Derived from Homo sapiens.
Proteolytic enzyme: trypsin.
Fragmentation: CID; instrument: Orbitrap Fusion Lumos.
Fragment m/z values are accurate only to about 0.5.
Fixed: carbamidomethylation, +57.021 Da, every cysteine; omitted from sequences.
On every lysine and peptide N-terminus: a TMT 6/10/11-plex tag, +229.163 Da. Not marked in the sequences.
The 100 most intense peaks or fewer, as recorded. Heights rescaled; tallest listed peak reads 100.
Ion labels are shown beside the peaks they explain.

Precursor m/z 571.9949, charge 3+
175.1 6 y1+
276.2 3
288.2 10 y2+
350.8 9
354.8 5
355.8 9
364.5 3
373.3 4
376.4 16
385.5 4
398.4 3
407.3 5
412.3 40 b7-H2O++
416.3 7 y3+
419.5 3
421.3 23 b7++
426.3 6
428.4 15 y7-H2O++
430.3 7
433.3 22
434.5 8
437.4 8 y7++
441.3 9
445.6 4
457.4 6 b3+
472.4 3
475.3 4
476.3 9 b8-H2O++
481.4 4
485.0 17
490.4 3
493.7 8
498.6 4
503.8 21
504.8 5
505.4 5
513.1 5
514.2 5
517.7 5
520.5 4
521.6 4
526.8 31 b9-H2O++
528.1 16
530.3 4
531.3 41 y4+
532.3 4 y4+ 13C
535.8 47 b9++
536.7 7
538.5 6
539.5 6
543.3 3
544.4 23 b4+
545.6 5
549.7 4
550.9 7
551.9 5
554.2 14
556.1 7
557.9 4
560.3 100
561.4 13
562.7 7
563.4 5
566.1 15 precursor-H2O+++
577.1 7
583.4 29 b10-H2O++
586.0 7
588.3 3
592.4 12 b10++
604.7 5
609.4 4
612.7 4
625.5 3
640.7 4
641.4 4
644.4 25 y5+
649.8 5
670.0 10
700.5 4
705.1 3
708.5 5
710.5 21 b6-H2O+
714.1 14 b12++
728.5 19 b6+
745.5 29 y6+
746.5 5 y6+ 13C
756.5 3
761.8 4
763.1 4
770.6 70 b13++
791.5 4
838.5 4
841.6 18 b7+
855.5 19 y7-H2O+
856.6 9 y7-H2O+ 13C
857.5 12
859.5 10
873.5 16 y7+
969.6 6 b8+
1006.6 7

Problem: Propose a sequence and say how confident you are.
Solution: GGLSPSIQTLDQIR
Chance of being right: 99%